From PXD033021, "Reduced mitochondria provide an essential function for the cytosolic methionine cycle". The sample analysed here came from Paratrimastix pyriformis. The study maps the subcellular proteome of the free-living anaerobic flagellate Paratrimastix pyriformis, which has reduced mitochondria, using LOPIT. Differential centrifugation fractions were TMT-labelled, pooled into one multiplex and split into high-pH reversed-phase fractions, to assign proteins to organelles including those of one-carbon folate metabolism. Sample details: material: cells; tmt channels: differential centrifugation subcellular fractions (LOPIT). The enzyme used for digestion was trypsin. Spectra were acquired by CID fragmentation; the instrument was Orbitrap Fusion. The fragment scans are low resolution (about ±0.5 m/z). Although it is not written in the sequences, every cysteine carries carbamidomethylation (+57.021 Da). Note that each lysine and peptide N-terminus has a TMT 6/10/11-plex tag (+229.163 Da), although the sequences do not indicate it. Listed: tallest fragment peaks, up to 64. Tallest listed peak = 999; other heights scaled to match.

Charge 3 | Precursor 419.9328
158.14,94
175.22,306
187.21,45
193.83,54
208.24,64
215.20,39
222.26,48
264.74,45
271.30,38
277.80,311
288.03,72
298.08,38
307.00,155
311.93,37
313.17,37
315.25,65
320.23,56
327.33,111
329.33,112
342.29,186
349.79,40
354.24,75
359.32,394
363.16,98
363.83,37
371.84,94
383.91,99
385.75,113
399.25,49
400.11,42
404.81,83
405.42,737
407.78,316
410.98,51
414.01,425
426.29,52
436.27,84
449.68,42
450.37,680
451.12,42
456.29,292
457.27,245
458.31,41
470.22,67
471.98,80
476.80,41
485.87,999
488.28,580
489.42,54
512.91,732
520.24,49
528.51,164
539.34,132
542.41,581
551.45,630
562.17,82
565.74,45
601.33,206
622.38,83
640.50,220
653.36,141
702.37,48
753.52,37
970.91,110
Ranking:
* RGLTIEALR, 99%
Mods: only the fixed ones; Chemical formula: C52[13C]4H101N16[15N]O15; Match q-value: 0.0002; Source protein: glutamate--tRNA ligase (PAPYR_6554, A0ABQ8UM84); Taxon: Paratrimastix pyriformis; Measured neutral mass: 1256.777 Da
Labelled peaks:
158.14 → y1-NH3
175.22 → y1
193.83 → b1^2
222.26 → b2^2
271.30 → y2-NH3
329.33 → b4^2
342.29 → y3-NH3
359.32 → y3
385.75 → b5^2
414.01 → prec-H2O^3
426.29 → b2-NH3
450.37 → b6^2
485.87 → b7^2
488.28 → y4
489.42 → y4 isotope
528.51 → a3
539.34 → b3-NH3
542.41 → b8^2
601.33 → y5
640.50 → b4-NH3
702.37 → y6